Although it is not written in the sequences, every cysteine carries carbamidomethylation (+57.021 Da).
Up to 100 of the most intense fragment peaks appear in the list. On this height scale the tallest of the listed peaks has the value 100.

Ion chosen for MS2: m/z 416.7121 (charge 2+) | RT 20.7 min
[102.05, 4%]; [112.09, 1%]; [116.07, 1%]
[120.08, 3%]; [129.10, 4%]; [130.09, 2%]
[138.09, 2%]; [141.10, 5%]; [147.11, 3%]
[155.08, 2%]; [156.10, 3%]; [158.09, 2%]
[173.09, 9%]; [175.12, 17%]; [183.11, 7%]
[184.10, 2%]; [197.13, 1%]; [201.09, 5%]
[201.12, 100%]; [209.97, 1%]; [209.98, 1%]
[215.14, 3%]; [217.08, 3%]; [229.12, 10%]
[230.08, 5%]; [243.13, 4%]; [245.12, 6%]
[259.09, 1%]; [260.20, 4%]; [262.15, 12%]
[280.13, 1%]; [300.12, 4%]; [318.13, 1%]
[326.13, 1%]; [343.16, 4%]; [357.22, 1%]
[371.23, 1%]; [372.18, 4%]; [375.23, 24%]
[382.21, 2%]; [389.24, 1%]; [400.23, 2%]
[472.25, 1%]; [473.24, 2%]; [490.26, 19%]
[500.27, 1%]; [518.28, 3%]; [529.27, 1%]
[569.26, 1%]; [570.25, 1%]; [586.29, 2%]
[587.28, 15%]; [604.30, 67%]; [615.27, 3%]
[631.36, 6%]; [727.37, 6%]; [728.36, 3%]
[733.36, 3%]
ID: DLNDISR (confidence 99%)
Modifications: none; Error: +1.2 ppm; Cleavages seen: 5 of 6; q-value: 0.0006; From protein: Tropomyosin-2-like (LOC116287308, A0A6P8H2K8); Protein positions: 124-130; Neutral mass: 831.410 Da
Fragment annotation: y1 = 175.12; y2 = 262.15; y3 = 375.23; y4 = 490.26; y5 = 604.30; b2 = 229.12; b3 = 343.16; y1-NH3 = 158.09; y2-NH3 = 245.12; y3-H2O = 357.22; y4-H2O = 472.25; y4-NH3 = 473.24; y5-H2O = 586.29; y5-NH3 = 587.28; b3-NH3 = 326.13; a2 = 201.12; int ND = 230.08; Imm-R-NH3 = 112.09

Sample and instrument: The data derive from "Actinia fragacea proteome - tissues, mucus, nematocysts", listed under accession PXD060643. The sample was sourced from Actinia fragacea. The sample: extract: SDT buffer protein extract, trypsin digest. The protein sample was treated with trypsin for digestion. Analysis was carried out on Q Exactive HF.